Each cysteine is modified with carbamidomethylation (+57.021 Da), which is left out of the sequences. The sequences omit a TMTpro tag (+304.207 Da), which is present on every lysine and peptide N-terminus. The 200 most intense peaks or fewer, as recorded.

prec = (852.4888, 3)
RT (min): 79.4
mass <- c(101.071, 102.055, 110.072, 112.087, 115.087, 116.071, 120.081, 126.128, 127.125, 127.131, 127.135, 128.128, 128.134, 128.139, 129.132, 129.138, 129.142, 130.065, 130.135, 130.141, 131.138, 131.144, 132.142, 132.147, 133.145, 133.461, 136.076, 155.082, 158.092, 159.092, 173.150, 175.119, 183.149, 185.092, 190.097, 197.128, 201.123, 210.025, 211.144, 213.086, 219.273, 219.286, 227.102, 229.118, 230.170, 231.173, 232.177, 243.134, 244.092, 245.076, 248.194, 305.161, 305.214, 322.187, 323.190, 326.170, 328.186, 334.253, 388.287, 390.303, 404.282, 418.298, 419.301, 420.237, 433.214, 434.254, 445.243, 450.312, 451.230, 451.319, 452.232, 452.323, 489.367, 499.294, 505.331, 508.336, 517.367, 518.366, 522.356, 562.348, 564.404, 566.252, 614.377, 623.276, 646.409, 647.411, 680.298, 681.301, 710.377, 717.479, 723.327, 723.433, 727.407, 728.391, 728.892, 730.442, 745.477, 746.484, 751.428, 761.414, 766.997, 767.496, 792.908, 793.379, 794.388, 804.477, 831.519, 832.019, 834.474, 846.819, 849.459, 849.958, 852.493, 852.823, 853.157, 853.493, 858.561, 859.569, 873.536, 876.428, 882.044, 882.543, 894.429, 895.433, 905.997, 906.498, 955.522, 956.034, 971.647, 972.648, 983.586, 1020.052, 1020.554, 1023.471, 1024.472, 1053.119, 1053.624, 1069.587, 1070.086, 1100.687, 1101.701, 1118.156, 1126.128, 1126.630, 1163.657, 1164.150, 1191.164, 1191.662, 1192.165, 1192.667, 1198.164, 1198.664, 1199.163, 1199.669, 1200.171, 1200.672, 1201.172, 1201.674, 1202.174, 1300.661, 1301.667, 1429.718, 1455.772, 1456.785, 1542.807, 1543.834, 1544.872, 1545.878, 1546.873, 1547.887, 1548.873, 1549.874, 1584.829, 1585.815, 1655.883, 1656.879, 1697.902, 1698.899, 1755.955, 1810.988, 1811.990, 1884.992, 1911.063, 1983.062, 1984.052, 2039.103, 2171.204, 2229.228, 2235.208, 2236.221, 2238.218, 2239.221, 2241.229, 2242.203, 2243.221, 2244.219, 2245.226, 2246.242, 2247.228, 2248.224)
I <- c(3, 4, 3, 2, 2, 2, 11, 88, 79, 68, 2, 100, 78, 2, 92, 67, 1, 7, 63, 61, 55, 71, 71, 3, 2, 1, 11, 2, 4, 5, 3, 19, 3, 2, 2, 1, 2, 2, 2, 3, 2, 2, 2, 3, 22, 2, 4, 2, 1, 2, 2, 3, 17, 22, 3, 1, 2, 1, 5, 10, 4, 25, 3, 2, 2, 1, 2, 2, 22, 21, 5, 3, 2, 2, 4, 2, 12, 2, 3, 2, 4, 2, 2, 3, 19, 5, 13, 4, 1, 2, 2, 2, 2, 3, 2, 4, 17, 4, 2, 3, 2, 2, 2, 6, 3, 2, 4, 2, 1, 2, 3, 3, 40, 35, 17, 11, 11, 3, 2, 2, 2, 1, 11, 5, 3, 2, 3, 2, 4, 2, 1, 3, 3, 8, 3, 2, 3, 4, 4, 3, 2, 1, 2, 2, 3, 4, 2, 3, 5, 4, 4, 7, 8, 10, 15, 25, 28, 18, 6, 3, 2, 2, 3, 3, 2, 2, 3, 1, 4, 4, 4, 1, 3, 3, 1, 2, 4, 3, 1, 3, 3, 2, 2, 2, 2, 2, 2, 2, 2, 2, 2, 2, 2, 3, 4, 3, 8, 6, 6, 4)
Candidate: LVEVLLEKETIGGDEFR
Probability: 99%
Theoretical neutral mass: 2554.4503 Da; Bond coverage: 16 of 16; Observed mass: 2554.445 Da; Residues whose order the peaks leave open: none
Matched peaks:
128.13: reporter ion
129.13: reporter ion
126.13: reporter ion
127.13: reporter ion
128.13: reporter ion
131.14: reporter ion
132.14: reporter ion
127.13: reporter ion
129.14: reporter ion
130.14: reporter ion
130.14: reporter ion
131.14: reporter ion
852.49: p 3+
852.82: p 3+ isotope
418.30: b1
451.23: y3
322.19: y2
646.41: b3
175.12: y1
853.16: p 3+ 2nd isotope
745.48: b4
305.21: whole tag
680.30: y6
517.37: b2
858.56: b5
894.43: y8
120.08: imm. F
853.49: p 3+ 3rd isotope
390.30: a1
1023.47: y9
793.38: y7
647.41: b3 isotope
895.43: y8 isotope
452.23: y3 isotope
681.30: y6 isotope
971.65: b6
1697.90: y12
158.09: y1-NH3
1070.09: y16 2+ isotope
831.52: b9 2+
746.48: b4 isotope
102.06: imm. E
1069.59: y16 2+
623.28: y5
1100.69: b7
1024.47: y9 isotope
906.00: y13 2+
859.57: b5 isotope
1020.55: y15 2+ isotope
1455.77: y10
728.39: y10 2+
1584.83: y11
229.12: int VE
1020.05: y15 2+
1698.90: y12 isotope
1810.99: y13
849.46: y12 2+
1811.99: y13 isotope
323.19: y2 isotope
419.30: b1 isotope
305.16: y2-NH3
132.15: reporter ion
955.52: y14 2+
794.39: y7 isotope
849.96: y12 2+ isotope
1456.79: y10 isotope
1053.62: b14 2+ isotope
728.89: y10 2+ isotope
1053.12: b14 2+
133.15: reporter ion
112.09: imm. R-NH3
832.02: b9 2+ isotope
767.00: b8 2+
562.35: int EK
717.48: a4
873.54: b10-NH3 2+
328.19: int VEV
201.12: int VE-CO
882.04: b10 2+
972.65: b6 isotope
566.25: y4
518.37: b2 isotope
846.82: p-NH3 3+
489.37: a2
128.14: reporter ion
243.13: int LE
876.43: y8-H2O
433.21: y3-H2O
906.50: y13 2+ isotope
804.48: int LEKE
767.50: b8 2+ isotope
245.08: int DE
792.91: y11 2+
2039.10: y15
127.14: reporter ion
882.54: b10 2+ isotope
129.14: reporter ion

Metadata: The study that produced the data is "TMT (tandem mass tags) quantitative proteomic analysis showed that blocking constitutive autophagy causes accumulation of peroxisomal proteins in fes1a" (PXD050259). The sample is from Arabidopsis thaliana. Sample details: material: seedlings; medium: MS solid medium. enzyme=trypsin. MS instrument: Q Exactive HF | fragmentation: HCD.